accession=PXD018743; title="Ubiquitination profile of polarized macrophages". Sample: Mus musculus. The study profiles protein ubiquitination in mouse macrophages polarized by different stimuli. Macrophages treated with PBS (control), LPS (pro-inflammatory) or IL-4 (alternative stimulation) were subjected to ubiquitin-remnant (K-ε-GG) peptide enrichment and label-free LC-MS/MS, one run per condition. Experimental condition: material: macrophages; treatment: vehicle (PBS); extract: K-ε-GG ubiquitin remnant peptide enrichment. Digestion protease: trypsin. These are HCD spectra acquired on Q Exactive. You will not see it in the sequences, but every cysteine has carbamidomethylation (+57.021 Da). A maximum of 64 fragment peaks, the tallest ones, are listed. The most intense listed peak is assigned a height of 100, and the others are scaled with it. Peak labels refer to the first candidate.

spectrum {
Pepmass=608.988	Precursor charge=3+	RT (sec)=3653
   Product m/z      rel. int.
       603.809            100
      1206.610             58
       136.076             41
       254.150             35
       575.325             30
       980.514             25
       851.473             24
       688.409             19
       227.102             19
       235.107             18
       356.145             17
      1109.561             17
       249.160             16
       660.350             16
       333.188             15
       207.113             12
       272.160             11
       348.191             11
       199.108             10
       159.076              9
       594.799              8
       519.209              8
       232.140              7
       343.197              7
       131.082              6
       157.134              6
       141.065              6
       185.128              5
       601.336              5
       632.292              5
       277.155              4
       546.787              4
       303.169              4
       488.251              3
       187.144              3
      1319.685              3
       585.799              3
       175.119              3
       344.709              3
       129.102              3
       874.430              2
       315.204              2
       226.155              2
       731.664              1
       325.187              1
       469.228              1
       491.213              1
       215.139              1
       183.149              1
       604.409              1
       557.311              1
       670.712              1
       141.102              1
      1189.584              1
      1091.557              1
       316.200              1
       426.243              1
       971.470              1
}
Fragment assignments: y(1) 175.119 | y(2) 232.140 | y(3) 333.188 | y(4) 575.325 | y(5) 688.409 | y(5) 2+ 344.709 | y(6) 851.473 | y(6) 2+ 426.243 | y(7) 980.514 | y(8) 1109.561 | y(9) 1206.610 | y(9) 2+ 603.809 | y(10) 1319.685 | y(10) 2+ 660.350 | b(2) 159.076 | b(3) 272.160 | b(4) 343.197 | y(4)-H2O 557.311 | y(8)-H2O 1091.557 | y(9)-NH3 1189.584 | y(9)-H2O 2+ 594.799 | b(2)-H2O 141.065 | b(3)-H2O 254.150 | b(4)-H2O 325.187 | b(5)-H2O 488.251 | b(6)-H2O 601.336 | a(2) 131.082 | a(4) 315.204 | int(LA-CO) 157.134 | int(LA) 185.128 | int(TL-CO) 187.144 | int(PE-CO) 199.108 | int(AY-CO) 207.113 | int(TL) 215.139 | int(PE) 227.102 | int(AY) 235.107 | int(YL-CO) 249.160 | int(YL) 277.155 | int(LAY) 348.191 | int(PEE) 356.145 | int(LPEE) 469.228 | int(PEEY) 519.209 | int(PEEYI) 632.292 | int(PEEYIK[GG]) 874.430 | immonium Y 136.076
Sequences that fit:
#1 GTLAYLPEEYIK[GG]TGR [confident]
Calculated mass: 1823.9418 Da; Backbone bonds with an ion: 13 of 14; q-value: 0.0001; Organism: Mus musculus; Neutral mass: 1823.942 Da; Residues whose order the peaks leave open: G1-T2